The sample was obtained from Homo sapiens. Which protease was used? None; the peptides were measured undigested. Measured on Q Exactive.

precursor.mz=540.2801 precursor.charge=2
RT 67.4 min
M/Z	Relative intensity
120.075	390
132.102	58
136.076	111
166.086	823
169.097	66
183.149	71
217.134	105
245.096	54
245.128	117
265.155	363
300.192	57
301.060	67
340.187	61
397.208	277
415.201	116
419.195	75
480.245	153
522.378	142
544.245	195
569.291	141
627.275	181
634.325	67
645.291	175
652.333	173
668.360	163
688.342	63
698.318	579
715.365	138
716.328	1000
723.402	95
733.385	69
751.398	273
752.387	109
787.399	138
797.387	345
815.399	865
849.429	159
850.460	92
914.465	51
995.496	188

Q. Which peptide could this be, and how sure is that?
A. M(ox)PGLETAVVF [firm, 98%]

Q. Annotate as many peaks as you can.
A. y1 (166.086), b2 (245.096), y2 (265.155), int. PGLE (397.208), b4 (415.201), b5-64 (480.245), b5 (544.245), int. PGLETA (569.291), b6-18 (627.275), b6 (645.291), b7-64 (652.333), b7-18 (698.318), b7 (716.328), b8-64 (751.398), a8 (787.399), b8-18 (797.387), b8 (815.399), b9 (914.465)

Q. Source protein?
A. DDB1- and CUL4-associated factor 1 (DCAF1, Q9Y4B6), residues 113 to 122.

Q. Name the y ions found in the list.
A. y1 and y2.